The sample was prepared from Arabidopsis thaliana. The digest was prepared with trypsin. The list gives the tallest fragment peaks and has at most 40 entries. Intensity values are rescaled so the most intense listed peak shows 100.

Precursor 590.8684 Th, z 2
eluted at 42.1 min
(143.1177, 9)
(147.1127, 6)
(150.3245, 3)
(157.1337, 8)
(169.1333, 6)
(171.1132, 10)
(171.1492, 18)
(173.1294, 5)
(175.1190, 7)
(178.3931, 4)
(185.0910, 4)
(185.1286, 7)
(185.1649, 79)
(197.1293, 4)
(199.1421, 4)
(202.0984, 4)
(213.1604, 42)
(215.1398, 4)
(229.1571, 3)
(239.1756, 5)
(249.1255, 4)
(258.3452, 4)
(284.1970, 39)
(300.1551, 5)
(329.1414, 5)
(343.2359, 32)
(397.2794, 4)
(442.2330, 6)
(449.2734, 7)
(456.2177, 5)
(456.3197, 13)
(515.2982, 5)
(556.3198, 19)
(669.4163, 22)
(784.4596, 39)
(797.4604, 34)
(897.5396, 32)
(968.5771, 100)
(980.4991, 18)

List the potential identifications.
VIALDVNLPVK
Probability: 99%
Lower-ranked matches: n/a

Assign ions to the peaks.
147.1127 -> y1 | 343.2359 -> y3 | 456.3197 -> y4 | 669.4163 -> y6 | 784.4596 -> y7 | 897.5396 -> y8 | 449.2734 -> y8++ | 968.5771 -> y9 | 213.1604 -> b2 | 284.1970 -> b3 | 397.2794 -> b4 | 229.1571 -> y2-NH3 | 185.1649 -> a2 | 157.1337 -> internal IA-CO | 169.1333 -> internal PV-CO | 185.1286 -> internal IA | 197.1293 -> internal PV | 300.1551 -> internal ALD | 442.2330 -> internal LDVN

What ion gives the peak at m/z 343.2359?
The signal at m/z 343.2359 is annotated y3: the last 3 residues (PVK), charge 1+.

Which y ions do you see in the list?
y1, y3, y4, y6, y7, y8 and y9.